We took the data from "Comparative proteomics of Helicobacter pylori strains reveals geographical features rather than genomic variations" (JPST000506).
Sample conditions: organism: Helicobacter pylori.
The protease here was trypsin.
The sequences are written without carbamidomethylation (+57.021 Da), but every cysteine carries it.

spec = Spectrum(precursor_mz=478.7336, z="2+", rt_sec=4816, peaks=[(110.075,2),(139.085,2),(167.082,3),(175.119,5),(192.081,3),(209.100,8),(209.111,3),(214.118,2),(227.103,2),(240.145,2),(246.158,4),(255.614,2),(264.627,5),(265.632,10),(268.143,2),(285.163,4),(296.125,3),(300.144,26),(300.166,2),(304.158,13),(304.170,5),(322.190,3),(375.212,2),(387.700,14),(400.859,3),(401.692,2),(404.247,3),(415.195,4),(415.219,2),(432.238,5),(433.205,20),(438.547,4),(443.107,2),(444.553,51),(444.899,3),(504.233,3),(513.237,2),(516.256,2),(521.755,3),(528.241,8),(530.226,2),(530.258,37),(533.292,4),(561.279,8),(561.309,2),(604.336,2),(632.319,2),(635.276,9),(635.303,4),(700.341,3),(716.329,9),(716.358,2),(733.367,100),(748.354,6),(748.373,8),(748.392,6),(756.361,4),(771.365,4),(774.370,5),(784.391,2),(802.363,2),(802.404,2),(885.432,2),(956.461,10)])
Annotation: 175.12 (y1), 209.10 (b2), 246.16 (y2), 322.19 (b3), 504.23 (y4), 635.28 (y5), 748.37 (y6), 885.43 (y7), 956.46 (prec)
Call: AHIMEEAR, probability 70%